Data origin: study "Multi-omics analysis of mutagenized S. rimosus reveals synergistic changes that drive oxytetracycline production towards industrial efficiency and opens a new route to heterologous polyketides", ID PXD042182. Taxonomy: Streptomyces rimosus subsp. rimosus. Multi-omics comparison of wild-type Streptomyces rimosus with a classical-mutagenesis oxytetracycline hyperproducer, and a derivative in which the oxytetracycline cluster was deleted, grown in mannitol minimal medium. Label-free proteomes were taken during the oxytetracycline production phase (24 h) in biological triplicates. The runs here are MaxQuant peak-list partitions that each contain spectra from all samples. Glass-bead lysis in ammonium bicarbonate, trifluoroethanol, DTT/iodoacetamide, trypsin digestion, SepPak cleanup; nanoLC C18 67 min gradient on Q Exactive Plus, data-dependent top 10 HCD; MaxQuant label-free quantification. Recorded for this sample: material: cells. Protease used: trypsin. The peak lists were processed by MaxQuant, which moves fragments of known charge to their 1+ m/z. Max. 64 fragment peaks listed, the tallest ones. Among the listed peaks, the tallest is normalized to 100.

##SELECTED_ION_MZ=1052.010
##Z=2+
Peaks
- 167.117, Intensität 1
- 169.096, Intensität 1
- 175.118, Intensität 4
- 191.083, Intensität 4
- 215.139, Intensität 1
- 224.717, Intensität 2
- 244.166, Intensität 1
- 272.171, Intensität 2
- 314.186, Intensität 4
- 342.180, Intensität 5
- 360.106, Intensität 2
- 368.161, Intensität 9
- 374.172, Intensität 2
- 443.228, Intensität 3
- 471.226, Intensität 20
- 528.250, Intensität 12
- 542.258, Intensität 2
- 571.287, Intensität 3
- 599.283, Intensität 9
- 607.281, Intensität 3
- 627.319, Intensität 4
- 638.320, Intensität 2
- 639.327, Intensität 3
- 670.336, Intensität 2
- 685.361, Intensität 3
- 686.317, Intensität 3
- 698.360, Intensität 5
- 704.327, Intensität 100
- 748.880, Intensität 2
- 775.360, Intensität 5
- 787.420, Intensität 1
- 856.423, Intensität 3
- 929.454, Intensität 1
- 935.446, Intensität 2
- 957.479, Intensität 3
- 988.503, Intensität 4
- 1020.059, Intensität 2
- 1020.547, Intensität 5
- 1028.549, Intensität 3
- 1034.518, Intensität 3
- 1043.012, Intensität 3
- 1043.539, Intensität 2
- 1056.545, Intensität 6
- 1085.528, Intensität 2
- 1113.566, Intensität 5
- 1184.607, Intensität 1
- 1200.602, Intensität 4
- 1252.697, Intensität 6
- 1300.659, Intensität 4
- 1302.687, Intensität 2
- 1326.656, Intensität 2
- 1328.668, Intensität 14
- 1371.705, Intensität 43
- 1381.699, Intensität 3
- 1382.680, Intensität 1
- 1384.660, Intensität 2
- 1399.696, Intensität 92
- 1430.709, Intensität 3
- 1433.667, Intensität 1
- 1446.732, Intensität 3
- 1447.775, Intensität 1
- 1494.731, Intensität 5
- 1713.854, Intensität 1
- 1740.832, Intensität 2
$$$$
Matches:
- RAGGADVASATVGSQAPPFEGAS	99%
PTMs: none
Formula: C88H139N27O33
Theoretical neutral mass: 2102.0029 Da
Backbone bonds with an ion: 13 of 22
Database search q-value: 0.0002
Protein match: Diaminobutyrate--2-oxoglutarate transaminase (dat1, A0ABY3YWT9)
Species: Streptomyces rimosus
Neutral mass: 2102.005 Da
Identified fragments: 169.096 -> internal AP, 342.180 -> internal PPF, 374.172 -> internal PFE, 471.226 -> internal PPFE, 528.250 -> b6, 599.283 -> internal PPFEGA, 607.281 -> y6, 627.319 -> b7, 686.317 -> y7-H2O, 698.360 -> b8, 704.327 -> y7, 748.880 -> b17²⁺, 775.360 -> y8, 856.423 -> b10, 935.446 -> b20²⁺, 957.479 -> b11, 1028.549 -> a12, 1043.012 -> precursor-H2O²⁺, 1056.545 -> b12, 1113.566 -> b13, 1200.602 -> b14, 1300.659 -> a15, 1328.668 -> b15, 1371.705 -> a16, 1381.699 -> b16-H2O, 1382.680 -> b16-NH3, 1399.696 -> b16, 1740.832 -> b19